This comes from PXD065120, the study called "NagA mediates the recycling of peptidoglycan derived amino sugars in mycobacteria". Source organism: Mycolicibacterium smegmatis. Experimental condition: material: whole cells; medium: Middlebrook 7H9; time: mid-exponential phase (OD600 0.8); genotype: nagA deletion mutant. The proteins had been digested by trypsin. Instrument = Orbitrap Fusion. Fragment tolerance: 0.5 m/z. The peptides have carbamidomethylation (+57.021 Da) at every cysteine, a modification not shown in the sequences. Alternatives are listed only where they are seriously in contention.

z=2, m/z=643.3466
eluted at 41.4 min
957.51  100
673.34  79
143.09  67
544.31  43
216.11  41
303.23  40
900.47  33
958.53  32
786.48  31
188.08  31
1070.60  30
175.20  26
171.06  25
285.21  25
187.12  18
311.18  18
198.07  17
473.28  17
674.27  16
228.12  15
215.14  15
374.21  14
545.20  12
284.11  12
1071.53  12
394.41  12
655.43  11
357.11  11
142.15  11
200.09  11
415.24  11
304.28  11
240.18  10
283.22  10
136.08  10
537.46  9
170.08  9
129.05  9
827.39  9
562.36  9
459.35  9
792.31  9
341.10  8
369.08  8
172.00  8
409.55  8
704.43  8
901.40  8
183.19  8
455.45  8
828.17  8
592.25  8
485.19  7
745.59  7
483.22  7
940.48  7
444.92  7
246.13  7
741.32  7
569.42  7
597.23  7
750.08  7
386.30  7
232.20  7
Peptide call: NTLGNIEAVQAR
Probability: 0.99
Other possibilities: none
Modifications: none
Bonds covered: 10 of 11
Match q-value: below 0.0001
Protein: Nuclease (MSMEI_0363, I7G300)
Taxon: Mycolicibacterium smegmatis
Observed mass: 1284.679 Da
Stretches of unproven order: N1-T2
Marked peaks:
957.51  100 y(9)
673.34  79 y(6)
143.09  67 unassigned
544.31  43 y(5)
216.11  41 b(2)
303.23  40 unassigned
900.47  33 y(8)
958.53  32 y(9) 13C
786.48  31 y(7)
188.08  31 a(2)
1070.60  30 y(10)
175.20  26 y(1)
171.06  25 unassigned
285.21  25 unassigned
187.12  18 unassigned
311.18  18 b(3)-H2O
198.07  17 b(2)-H2O
473.28  17 y(4)
674.27  16 y(6) 13C
228.12  15 y(2)-H2O
215.14  15 unassigned
374.21  14 y(3)
545.20  12 y(5) 13C
284.11  12 unassigned
1071.53  12 y(10) 13C
394.41  12 unassigned
655.43  11 unassigned
357.11  11 y(3)-NH3
142.15  11 unassigned
200.09  11 unassigned
415.24  11 unassigned
304.28  11 unassigned
240.18  10 unassigned
283.22  10 unassigned
136.08  10 unassigned
537.46  9 unassigned
170.08  9 unassigned
129.05  9 unassigned
827.39  9 unassigned
562.36  9 unassigned
459.35  9 unassigned
792.31  9 unassigned
341.10  8 unassigned
369.08  8 unassigned
172.00  8 unassigned
409.55  8 unassigned
704.43  8 unassigned
901.40  8 y(8) 13C
183.19  8 unassigned
455.45  8 unassigned
828.17  8 unassigned
592.25  8 unassigned
485.19  7 unassigned
745.59  7 unassigned
483.22  7 b(5)-NH3
940.48  7 y(9)-NH3
444.92  7 unassigned
246.13  7 y(2)
741.32  7 unassigned
569.42  7 unassigned
597.23  7 unassigned
750.08  7 unassigned
386.30  7 b(4)
232.20  7 unassigned